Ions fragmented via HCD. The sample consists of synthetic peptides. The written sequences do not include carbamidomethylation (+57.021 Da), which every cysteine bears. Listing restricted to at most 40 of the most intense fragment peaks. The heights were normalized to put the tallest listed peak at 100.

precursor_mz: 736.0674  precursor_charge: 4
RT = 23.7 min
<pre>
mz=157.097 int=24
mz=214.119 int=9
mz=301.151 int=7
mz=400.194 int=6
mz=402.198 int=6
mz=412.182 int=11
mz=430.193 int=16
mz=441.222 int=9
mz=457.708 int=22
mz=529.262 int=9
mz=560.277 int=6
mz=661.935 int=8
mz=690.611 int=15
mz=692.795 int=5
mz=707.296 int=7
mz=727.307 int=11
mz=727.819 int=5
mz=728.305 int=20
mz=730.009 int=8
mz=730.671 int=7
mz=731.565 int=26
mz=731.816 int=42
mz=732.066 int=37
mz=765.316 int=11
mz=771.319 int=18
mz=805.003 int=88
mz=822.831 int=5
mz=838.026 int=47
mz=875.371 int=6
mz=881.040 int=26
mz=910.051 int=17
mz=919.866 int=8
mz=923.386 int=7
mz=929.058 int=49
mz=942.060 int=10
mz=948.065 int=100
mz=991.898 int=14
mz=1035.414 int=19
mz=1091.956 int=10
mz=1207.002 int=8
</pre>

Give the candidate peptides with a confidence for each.
VGGSEVTELSGSGHDSSYYDDRSDHER
Confidence: 99%
Next best: none

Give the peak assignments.
948.065 [y26 3+]; 805.003 [y21 3+]; 929.058 [y25 3+]; 838.026 [y22 3+]; 731.816 [precursor-NH3 4+]; 732.066 [precursor-NH3 4+ M+1]; 731.565 [precursor-H2O 4+]; 881.040 [y23 3+]; 157.097 [b2]; 457.708 [y7 2+]; 728.305 [y19 3+]; 1035.414 [y18 2+]; 771.319 [y20 3+]; 910.051 [y24 3+]; 430.193 [b5]; 690.611 [y18 3+]; 991.898 [y17 2+]; 765.316 [y12 2+]; 412.182 [b5-H2O]; 1091.956 [y19 2+]; 441.222 [y3]; 214.119 [b3]; 529.262 [b6]; 1207.002 [y21 2+]; 919.866 [y15 2+]; 301.151 [b4]; 402.198 [a5]; 400.194 [y6 2+]; 822.831 [y13 2+]

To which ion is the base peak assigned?
Peak m/z 948.065 -> y26 3+: the last 26 residues (GGSEVTELSGSGHDSSYYDDRSDHER), charge 3+.

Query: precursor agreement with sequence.
By calculation the m/z is 736.0671, which means an error of +0.4 ppm.